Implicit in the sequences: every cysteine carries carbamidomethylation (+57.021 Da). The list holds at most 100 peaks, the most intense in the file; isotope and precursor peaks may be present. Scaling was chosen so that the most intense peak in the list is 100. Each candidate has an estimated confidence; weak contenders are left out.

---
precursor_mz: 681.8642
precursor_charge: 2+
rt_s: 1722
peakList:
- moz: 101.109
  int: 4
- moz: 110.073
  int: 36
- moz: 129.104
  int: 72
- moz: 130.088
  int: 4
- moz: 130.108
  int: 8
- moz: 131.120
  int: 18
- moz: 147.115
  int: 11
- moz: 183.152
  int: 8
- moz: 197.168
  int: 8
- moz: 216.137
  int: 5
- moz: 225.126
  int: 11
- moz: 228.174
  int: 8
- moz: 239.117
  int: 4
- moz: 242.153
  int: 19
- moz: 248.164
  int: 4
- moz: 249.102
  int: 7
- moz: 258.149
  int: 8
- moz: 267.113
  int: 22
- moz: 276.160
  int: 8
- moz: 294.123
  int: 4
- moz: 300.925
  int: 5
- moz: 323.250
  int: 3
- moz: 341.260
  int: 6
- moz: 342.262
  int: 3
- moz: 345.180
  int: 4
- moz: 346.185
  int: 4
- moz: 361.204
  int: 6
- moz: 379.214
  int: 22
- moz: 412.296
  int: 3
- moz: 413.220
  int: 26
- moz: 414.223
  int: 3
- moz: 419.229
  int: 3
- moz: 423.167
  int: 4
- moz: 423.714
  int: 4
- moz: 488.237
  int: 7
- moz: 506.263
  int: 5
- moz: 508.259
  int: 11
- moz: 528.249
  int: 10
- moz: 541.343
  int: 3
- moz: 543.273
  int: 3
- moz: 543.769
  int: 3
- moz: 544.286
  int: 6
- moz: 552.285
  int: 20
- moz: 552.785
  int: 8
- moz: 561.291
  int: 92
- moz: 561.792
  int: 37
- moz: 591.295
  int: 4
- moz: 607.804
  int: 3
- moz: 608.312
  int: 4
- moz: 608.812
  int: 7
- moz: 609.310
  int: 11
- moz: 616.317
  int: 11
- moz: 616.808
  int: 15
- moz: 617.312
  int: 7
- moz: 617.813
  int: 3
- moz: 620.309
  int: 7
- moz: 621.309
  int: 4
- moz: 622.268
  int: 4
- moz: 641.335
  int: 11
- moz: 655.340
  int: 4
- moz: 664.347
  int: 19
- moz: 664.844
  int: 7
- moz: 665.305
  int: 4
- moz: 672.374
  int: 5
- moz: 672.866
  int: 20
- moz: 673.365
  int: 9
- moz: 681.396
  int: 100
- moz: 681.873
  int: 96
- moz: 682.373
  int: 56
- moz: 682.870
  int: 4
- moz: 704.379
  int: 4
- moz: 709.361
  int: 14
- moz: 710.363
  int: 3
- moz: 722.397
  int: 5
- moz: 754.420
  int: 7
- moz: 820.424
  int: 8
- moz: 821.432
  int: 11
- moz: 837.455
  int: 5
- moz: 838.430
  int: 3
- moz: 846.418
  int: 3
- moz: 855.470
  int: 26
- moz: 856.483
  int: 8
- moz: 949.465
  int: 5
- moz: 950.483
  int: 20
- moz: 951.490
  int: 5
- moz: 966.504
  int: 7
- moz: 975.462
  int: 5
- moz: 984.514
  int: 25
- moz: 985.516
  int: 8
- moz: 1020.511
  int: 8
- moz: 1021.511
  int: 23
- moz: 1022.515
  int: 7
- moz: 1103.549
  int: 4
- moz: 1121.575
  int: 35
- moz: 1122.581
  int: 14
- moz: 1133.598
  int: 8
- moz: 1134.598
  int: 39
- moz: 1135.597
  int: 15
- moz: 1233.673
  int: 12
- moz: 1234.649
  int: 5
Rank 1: LQHETILDHEK
ID confidence: confident
Molecular formula: C59H95N17O20; Precursor mass error: +14.6 ppm; Backbone bonds with an ion: 9 of 10; Protein match: DAK2 domain-containing protein (RAK27_17205, A0AAW9K3M9); Location: 320-330; Neutral mass: 1361.714 Da
Peak assignments: 147.115 y1, 276.160 y2, 413.220 y3, 528.249 y4, 641.335 y5, 754.420 y6, 855.470 y7, 984.514 y8, 1121.575 y9, 561.291 y9^2, 242.153 b2, 379.214 b3, 508.259 b4, 609.310 b5, 722.397 b6, 544.286 b9^2, 608.812 b10^2, 129.104 y1-H2O, 130.088 y1-NH3, 258.149 y2-H2O, 837.455 y7-H2O, 419.229 y7-H2O^2, 966.504 y8-H2O, 552.285 y9-H2O^2, 616.317 y10-H2O^2, 616.808 y10-NH3^2, 225.126 b2-NH3, 361.204 b3-H2O, 591.295 b5-H2O, 704.379 b6-H2O, 239.117 int HE-CO, 249.102 int HE-H2O, 267.113 int HE, 101.109 imm(K), 110.073 imm(H), 130.108 y1-H2O+i, 414.223 y3+i, 552.785 y9-H2O^2+i, 561.792 y9^2+i, 617.312 y10-NH3^2+i, 617.813 y10-NH3^2+2i, 985.516 y8+i, 1122.581 y9+i
Probably mixed in: KVLAESINSGNTK (2+, m/z 680.88): 228.174 b2, 248.164 y2, 341.260 b3, 412.296 b4, 506.263 y5, 541.343 b5, 620.309 y6, 820.424 y8, 1020.511 y10, 1133.598 y11

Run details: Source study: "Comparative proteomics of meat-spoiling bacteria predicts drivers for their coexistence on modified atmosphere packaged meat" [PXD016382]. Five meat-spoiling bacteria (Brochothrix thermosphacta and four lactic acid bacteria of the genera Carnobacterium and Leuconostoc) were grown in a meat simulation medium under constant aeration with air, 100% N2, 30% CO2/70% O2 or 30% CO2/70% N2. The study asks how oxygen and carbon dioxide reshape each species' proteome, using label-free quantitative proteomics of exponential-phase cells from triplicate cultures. Digestion: trypsin. The peptide ions were fragmented by HCD; the mass spectrometer was Q Exactive HF-X.